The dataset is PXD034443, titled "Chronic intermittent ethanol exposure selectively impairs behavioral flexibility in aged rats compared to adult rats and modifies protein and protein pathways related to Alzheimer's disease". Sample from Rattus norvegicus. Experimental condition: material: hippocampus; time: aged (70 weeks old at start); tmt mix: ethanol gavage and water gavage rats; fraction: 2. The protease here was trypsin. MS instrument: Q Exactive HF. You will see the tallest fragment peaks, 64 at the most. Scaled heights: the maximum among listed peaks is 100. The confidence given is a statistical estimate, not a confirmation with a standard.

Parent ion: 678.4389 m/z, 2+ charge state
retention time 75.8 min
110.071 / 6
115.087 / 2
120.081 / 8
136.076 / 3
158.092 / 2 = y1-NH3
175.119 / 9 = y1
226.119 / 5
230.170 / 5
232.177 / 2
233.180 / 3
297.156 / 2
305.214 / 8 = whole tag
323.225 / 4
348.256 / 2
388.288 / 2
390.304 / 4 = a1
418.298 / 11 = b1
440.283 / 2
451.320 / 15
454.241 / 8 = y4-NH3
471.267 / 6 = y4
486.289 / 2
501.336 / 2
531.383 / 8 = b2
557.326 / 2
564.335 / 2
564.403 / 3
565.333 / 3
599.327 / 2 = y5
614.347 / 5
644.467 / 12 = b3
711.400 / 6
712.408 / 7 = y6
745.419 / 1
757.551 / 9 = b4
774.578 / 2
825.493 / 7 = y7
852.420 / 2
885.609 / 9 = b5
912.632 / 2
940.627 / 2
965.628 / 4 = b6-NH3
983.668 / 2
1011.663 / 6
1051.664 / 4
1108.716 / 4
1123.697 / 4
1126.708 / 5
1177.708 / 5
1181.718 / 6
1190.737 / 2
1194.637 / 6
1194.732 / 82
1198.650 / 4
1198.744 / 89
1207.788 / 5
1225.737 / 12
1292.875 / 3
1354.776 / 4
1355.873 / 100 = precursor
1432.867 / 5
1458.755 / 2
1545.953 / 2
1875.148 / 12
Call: [TMTpro]-LLLLQPQAR
Assignment confidence: 99%
Mods: a TMTpro tag on the N-terminus
Formula: C56[13C]7H111N15[15N]2O15
Calculated mass: 1354.8621 Da
Precursor mass error: +0.8 ppm
Share of listed intensity explained: 36%
Bond coverage: 6 of 8
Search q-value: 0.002
Protein: Semaphorin 4B (Sema4b, F1LSV0)
Protein positions: 555-563
Protein's organism: Rattus norvegicus
Precursor neutral mass: 1354.863 Da
Residues whose order the peaks leave open: P6-A8